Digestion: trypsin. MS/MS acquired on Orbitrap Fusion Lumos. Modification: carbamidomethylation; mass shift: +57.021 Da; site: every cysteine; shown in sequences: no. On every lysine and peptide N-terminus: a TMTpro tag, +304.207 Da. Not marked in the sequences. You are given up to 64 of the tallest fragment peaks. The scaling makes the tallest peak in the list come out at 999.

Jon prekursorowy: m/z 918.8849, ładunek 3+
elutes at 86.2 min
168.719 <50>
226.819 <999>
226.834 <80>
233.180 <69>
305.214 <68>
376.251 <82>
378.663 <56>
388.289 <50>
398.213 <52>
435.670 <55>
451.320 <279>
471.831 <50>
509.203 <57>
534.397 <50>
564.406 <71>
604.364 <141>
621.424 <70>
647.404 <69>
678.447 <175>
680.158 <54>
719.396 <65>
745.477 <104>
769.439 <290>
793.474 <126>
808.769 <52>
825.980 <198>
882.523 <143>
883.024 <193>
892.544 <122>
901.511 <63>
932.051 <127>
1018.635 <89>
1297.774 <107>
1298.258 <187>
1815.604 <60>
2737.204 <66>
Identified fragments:
mz,ion
769.44,b9^2+
451.32,y1
825.98,b10^2+
883.02,b11^2+ 13C
678.45,y3
882.52,b11^2+
604.36,b3
932.05,b12^2+
793.47,y4
892.54,y5
1018.64,y13^2+
376.25,b1
564.41,y2
305.21,cleaved tag
719.40,b4
Top candidate: ALN[Deamidated]DKGITDILVVDNLK (98%)
PTMs: deamidation on N3; Chemical formula: C105[13C]21H215N23[15N]6O37; Calculated mass: 2753.6360 Da; Error: -1.1 ppm; Intensity explained: 47%; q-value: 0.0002; Neutral mass: 2753.633 Da; Order not shown by the fragments: L2-N3, K5-D9